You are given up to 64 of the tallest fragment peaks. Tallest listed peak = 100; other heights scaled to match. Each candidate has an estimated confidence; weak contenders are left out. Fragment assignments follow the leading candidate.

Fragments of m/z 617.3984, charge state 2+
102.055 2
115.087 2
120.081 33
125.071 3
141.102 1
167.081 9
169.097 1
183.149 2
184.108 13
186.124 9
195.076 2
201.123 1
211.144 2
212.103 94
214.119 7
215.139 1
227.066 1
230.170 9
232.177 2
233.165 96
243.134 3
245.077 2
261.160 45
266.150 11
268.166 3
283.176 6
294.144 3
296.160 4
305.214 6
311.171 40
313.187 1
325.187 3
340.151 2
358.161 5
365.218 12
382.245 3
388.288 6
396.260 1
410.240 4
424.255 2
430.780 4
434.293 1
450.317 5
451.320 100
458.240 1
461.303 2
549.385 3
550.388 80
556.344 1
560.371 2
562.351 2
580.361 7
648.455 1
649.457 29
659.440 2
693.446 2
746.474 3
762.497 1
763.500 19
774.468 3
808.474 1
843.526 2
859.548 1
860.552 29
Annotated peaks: {"F immonium": 120.081, "internal-IP-CO": 183.149, "internal-PN-CO": 184.108, "internal-NV-CO": 186.124, "internal-IP": 211.144, "internal-PN": 212.103, "internal-NV": 214.119, "a2": 233.165, "b2": 261.160, "tag ion": 305.214, "internal-PNV": 311.171, "internal-NVV": 313.187, "internal-IPN": 325.187, "internal-PNVV": 410.240, "internal-IPNV": 424.255, "y5(2+)": 430.780, "y1-NH3": 434.293, "y1": 451.320, "y2": 550.388, "y3": 649.457, "y4-NH3": 746.474, "y4": 763.500, "y5-NH3": 843.526, "y5": 860.552}
ID: FIIPNVVK[TMTpro]
Confidence: 99%
Theoretical neutral mass: 1232.7817 Da
Explained intensity: 82%
Bond coverage: 6 of 7
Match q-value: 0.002
From protein: L-lactate dehydrogenase A chain (LDHA, P00338)
Position in protein: 119-126
Precursor neutral mass: 1232.782 Da

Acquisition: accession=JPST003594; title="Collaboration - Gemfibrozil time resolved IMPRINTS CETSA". Sampled organism(s): Homo sapiens. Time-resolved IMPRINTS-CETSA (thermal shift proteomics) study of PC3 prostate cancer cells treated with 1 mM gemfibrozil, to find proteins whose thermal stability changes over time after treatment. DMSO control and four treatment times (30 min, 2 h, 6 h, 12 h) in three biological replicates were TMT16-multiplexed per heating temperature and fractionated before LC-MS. Sample conditions: strain: PC3; fraction: 18. Proteins were digested with trypsin. Spectra were acquired by HCD fragmentation; the instrument was Q Exactive.